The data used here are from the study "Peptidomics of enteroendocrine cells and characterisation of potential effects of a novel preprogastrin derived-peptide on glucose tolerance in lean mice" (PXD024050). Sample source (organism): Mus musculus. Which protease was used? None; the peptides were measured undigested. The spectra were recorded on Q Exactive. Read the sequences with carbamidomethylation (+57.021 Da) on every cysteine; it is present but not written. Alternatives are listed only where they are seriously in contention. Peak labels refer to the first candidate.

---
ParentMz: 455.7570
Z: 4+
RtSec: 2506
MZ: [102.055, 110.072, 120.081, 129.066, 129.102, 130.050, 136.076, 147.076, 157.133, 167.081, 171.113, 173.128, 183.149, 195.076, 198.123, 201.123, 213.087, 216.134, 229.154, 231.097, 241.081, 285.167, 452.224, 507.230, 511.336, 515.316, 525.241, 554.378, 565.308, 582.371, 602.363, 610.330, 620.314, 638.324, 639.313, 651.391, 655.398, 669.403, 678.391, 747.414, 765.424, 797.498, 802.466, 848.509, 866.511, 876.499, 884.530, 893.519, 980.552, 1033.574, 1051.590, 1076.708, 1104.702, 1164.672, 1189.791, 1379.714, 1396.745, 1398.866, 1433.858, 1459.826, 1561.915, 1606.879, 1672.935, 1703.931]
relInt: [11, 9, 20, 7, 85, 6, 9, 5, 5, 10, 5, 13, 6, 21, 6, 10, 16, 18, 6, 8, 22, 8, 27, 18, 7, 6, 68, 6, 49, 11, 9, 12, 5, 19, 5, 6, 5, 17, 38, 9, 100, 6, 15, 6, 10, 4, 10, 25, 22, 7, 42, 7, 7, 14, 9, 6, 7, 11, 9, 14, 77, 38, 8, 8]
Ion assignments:
765.42,y6
1561.92,y14
525.24,b5-H2O
565.31,y4
1051.59,y9
678.39,y5
452.22,y3
893.52,y7
980.55,y8
241.08,b2-H2O
638.32,b6-H2O
216.13,internal SK
1164.67,y10
173.13,internal SL-CO
102.06,a1
201.12,internal SL
136.08,immonium Y
747.41,y6-H2O
1433.86,y12
231.10,a2
285.17,internal GAR
1672.94,y15-H2O
129.07,internal GA
1033.57,y9-H2O
198.12,internal SK-H2O
639.31,b6-NH3
876.50,y7-NH3
Peptide candidates:
* EEGARLLASKSLLNRY, confident
Mods: none
Theoretical neutral mass: 1818.9952 Da
Mass error: +2.0 ppm
Matched intensity: 58%
From protein: Translocon-associated protein subunit beta (Ssr2, Q9CPW5)
Species: Mus musculus
Neutral mass: 1818.999 Da
Stretches of unproven order: G3-A4, R5-L6, N14-Y16